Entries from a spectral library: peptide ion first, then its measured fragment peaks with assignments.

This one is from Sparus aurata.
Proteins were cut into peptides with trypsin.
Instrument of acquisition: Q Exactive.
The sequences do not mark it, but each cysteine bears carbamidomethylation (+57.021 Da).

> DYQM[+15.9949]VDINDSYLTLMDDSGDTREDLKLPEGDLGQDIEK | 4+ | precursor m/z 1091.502
362.135 16 internal-M[+15.9949]VD
389.143 11 b3-H2O+
389.236 12 y3+
407.153 48 b3+
467.156 11
473.166 14
490.192 10 b4-CH4SO+
554.188 55 b4+
600.787 18 y11++
628.335 11
653.256 15 b5+
689.342 12 y6+
768.282 10 b6+
777.914 12 y14++
802.425 24 y7+
964.459 10
974.472 14 y9+
1028.523 27 y18++
1034.282 11
1056.512 12
1142.526 10
1158.061 16 y21++
1161.870 19
1200.566 100 y11+
1215.578 16 y22++
1270.587 10 y34+++
1273.088 12 y23++
1287.582 11
1313.655 22 y12+
1338.610 27 y24++
1395.159 16 y25++
1395.654 35 y25++ 13C
1400.661 10
1445.676 26 y26++
1446.175 52 y26++ 13C
1469.684 16
1502.212 12 y27++
1583.771 11
1627.763 11
1742.794 17
Probability correct: 99%

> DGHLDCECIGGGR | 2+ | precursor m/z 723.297
101.071 9
102.055 9 Imm-E
110.071 73 Imm-H
129.102 17
130.086 8
136.075 10
138.066 7
147.112 8
158.092 7 y1-NH3+
175.118 12 y1+
185.091 8
195.087 8 internal-GH
200.102 6
212.102 7
223.154 6 internal-HL-CO
251.149 16 internal-HL
282.118 11 a3+
292.102 16 b3-H2O+
310.113 100 b3+
346.182 21 y4+
395.202 7 a4+
407.685 9
423.197 13 b4+
442.016 6
459.264 6 y5+
538.222 14 b5+
607.764 6
619.293 10 y6+
637.271 29 y11++
648.262 7
665.781 9 y12++
682.281 7
714.285 14 prec-H2O++
714.787 16 prec-NH3++
748.334 8 y7+
783.328 12
908.366 33 y8+
983.440 6
1023.392 69 y9+
1136.475 46 y10+
Probability correct: 99%

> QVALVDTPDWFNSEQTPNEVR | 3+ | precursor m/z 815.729
175.118 39 y1+
183.112 20
185.128 24 internal-AL
185.164 18
199.107 31 internal-TP
200.138 30 a2+
213.086 21 internal-PD
221.127 20
227.101 82
228.133 23 b2+
274.186 53 y2+
299.169 22 b3+
326.169 31
390.164 22
395.202 32
395.227 18 b4-NH3+
399.164 16 internal-PDW
412.253 17 b4+
559.297 16
614.322 100 y5+
624.270 29
650.323 16
653.794 21
715.370 54 y6+
727.394 17 b7+
739.295 39
793.313 20
843.427 51 y7+
868.338 60
938.366 17
956.378 16
972.470 30 y8+
981.421 66
1059.501 37 y9+
1080.490 37
1156.520 19 y10-NH3+
1173.544 44 y10+
1209.533 18
1306.583 91
1320.607 18 y11+
Probability correct: 99%

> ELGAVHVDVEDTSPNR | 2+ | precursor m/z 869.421
129.101 19
130.086 26
147.112 15
175.106 13
175.118 15 y1+
185.091 24 internal-SP
187.106 13
203.101 29
215.138 21 a2+
225.122 14 b2-H2O+
229.117 24 internal-VE
237.133 24 internal-VH
258.107 14
274.102 12
282.143 17 b3-H2O+
298.174 15
300.154 17 b3+
343.159 13
345.138 13
353.179 21 b4-H2O+
371.190 25 b4+
574.291 76 y5+
579.323 20 a6+
589.306 26 b6-H2O+
607.315 30 b6+
634.793 81 y11++
684.328 21 y12++
689.318 16 y6+
706.385 19 b7+
748.357 22 y14++
818.358 23 y7+
860.415 74 prec-H2O++
864.403 21
917.427 35 y8+
963.469 13
1032.453 100 y9+
1064.515 19
1075.558 75
1131.520 90 y10+
1268.578 72 y11+
Probability correct: 99%

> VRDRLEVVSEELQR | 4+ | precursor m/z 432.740
120.080 100 b2-NH3++
129.102 24
130.086 11
136.075 19
147.112 17
155.081 8
158.092 16 y1-NH3+
159.091 8
169.096 8
175.118 49 y1+
183.148 8
197.127 11
233.163 60
261.158 19
286.149 23 y2-NH3+
301.185 11
303.176 50 y2+
318.179 18
385.217 59 b6++
415.173 12
416.259 50 y3+
420.754 21
430.227 9
434.751 39 b7++
470.287 27
484.285 32 b8++
513.803 15
518.796 42 b9-H2O++
527.290 12 y4-H2O+
527.801 28 b9++
543.313 12
545.302 26 y4+
578.325 33
592.322 45 b10++
602.304 100
642.378 15
642.845 16
656.842 30 b11++
715.389 10
851.468 8 b7-NH3+
Probability correct: 99%

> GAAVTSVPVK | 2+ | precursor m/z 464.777
70.066 67 Imm-P
72.081 45 Imm-V
74.060 29 Imm-T
84.045 53
84.081 62 Imm-K-NH3
86.097 100
87.056 11
88.040 13
101.071 46 a2+
102.055 16
110.071 33
120.081 14
129.065 39 b2+
129.102 62 y1-H2O+
130.086 22 y1-NH3+
136.075 54
143.117 20
144.065 30
147.112 40 y1+
155.081 18
169.133 13
173.128 23
175.118 26
187.143 16
189.086 34
197.128 12
199.071 14
200.102 32 b3+
226.118 11
247.107 11
261.155 22
300.118 17
310.175 12
343.233 34 y3+
361.197 11
434.216 11
495.254 16
496.257 19
538.258 13
630.379 26 y6+
Probability correct: 99%